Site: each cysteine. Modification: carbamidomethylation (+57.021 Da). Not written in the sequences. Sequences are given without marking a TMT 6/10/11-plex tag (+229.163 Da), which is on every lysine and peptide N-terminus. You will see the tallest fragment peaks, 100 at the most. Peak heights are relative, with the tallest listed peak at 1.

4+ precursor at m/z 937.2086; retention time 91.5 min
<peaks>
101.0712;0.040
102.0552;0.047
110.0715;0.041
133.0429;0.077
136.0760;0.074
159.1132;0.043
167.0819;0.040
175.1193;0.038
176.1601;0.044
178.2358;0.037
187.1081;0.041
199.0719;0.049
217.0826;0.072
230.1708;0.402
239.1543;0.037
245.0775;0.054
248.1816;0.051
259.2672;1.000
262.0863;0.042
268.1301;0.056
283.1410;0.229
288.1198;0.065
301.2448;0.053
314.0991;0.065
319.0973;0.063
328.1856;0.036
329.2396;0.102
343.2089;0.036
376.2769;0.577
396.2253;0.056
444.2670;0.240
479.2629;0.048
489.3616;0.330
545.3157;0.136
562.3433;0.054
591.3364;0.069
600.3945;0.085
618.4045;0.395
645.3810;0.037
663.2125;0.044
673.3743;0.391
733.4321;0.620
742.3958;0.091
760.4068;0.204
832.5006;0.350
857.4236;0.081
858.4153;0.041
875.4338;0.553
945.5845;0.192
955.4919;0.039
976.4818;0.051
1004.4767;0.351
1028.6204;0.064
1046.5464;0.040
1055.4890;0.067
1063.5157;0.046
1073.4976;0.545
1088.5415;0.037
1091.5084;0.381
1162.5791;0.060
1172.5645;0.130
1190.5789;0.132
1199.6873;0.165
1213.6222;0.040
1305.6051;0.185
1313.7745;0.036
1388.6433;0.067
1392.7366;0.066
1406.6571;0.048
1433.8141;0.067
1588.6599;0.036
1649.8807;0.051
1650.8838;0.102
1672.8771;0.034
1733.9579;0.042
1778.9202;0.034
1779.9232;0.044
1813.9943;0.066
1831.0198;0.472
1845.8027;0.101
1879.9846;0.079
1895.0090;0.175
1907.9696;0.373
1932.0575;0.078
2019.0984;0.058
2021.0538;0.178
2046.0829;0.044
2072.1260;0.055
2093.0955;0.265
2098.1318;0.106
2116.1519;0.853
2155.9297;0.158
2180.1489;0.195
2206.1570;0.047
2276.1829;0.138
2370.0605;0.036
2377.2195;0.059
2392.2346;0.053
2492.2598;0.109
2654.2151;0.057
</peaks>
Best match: unidentified
Precursor neutral mass: 3744.805 Da

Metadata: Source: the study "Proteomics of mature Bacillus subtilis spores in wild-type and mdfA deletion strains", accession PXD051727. Sample source (organism): Bacillus subtilis PY79. Sample details: strain: PY79; material: mature spores; extract: high pH reversed-phase peptide fraction; fraction: 2. Proteins were proteolysed with trypsin. Which instrument? Orbitrap Fusion.